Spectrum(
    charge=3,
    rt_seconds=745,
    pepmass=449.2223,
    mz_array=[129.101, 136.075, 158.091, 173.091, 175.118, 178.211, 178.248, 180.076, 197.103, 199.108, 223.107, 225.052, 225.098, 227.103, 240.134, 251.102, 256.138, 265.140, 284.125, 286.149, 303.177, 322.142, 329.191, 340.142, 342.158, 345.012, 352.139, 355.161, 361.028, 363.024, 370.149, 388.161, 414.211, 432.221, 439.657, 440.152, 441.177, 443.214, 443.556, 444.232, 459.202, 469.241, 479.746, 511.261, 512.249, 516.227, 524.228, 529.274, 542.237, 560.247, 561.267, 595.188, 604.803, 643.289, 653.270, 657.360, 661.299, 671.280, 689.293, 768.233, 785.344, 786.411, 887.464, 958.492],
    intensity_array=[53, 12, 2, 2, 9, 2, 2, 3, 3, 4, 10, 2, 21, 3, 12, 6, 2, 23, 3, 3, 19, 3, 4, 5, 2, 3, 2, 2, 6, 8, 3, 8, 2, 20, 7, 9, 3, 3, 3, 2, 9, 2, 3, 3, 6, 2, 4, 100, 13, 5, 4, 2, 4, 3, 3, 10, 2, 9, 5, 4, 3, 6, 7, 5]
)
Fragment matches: {"175.118": "y1", "303.177": "y3", "432.221": "y4", "529.274": "y5", "265.140": "y5++", "657.360": "y6", "329.191": "y6++", "786.411": "y7", "887.464": "y8", "444.232": "y8++", "958.492": "y9", "479.746": "y9++", "604.803": "y11++", "225.098": "b2", "388.161": "b3", "459.202": "b4", "560.247": "b5", "689.293": "b6", "158.091": "y1-NH3", "286.149": "y3-NH3", "414.211": "y4-H2O", "511.261": "y5-H2O", "512.249": "y5-NH3", "256.138": "y5-H2O++", "370.149": "b3-H2O", "542.237": "b5-H2O", "671.280": "b6-H2O", "197.103": "a2", "661.299": "a6", "443.214": "prec-H2O+++", "173.091": "int AT", "199.108": "int PE-CO", "223.107": "int SY-CO", "227.103": "int PE", "251.102": "int SY", "284.125": "int PEG", "322.142": "int SYA", "355.161": "int PEGA", "136.075": "immonium Y"}
Proposed sequence: HSYATEKPEGAR, 99%
Formula: C57H88N18O20; Calculated mass: 1344.6422 Da; Cleavages seen: 10 of 11; Observed mass: 1344.645 Da; Peptide ends: one end was not made by the enzyme; Order taken from the database: G10-A11

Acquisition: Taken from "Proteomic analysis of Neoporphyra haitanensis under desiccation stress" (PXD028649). Species of origin: Pyropia haitanensis. Conditions of this sample: material: thalli; treatment: hydrated (control). Digestion was done with trypsin. Instrument: Orbitrap Fusion Lumos, HCD.